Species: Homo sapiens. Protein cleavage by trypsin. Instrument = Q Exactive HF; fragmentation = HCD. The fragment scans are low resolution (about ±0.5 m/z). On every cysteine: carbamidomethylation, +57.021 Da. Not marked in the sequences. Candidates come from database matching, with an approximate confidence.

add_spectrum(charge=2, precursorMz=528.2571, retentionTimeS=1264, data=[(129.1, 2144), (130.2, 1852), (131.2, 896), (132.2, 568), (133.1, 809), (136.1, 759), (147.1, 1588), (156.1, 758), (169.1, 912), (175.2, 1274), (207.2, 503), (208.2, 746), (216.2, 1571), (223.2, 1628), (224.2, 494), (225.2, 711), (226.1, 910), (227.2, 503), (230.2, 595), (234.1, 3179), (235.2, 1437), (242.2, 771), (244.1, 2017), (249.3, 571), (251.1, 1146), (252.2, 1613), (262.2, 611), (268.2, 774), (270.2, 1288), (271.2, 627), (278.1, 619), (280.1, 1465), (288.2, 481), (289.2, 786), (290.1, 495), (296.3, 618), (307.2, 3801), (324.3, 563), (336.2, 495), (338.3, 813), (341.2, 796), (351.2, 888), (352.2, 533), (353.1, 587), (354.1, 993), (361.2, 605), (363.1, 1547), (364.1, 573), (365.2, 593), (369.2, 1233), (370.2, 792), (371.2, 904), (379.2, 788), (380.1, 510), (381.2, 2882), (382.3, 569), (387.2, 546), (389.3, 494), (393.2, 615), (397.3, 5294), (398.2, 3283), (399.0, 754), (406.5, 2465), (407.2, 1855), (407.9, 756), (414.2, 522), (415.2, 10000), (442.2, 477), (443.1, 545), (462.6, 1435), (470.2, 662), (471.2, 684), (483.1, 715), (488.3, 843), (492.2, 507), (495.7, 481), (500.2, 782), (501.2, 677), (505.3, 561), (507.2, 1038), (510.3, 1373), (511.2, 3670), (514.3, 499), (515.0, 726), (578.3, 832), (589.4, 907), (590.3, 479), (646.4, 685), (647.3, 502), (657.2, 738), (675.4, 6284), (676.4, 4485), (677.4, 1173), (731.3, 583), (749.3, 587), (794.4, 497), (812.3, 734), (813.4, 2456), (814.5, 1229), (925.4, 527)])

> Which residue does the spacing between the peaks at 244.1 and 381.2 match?
That is a gap of 137.1, so it matches histidine (H) (residue mass 137.1).

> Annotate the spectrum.
| m/z | ion |
|---|---|
| 147.1 | y1 +K |
| 307.2 | y2 +C |
| 507.2 | y4 +TV |
| 578.3 | y5 +A |
| 675.4 | y6 +P |
| 338.3 | y6 2+ |
| 812.3 | y7 +H |
| 244.1 | b2 +GW |
| 381.2 | b3 +H |
| 749.3 | b7 |
| 129.1 | y1-H2O |
| 794.4 | y7-H2O |
| 226.1 | b2-H2O |
| 731.3 | b7-H2O |
| 216.2 | a2 |
| 353.1 | a3 |
| 382.3 | b3 iso1 |

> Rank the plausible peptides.
1. GWHPATVCK, almost certain, 99%

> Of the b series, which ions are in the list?
b2, b3 and b7.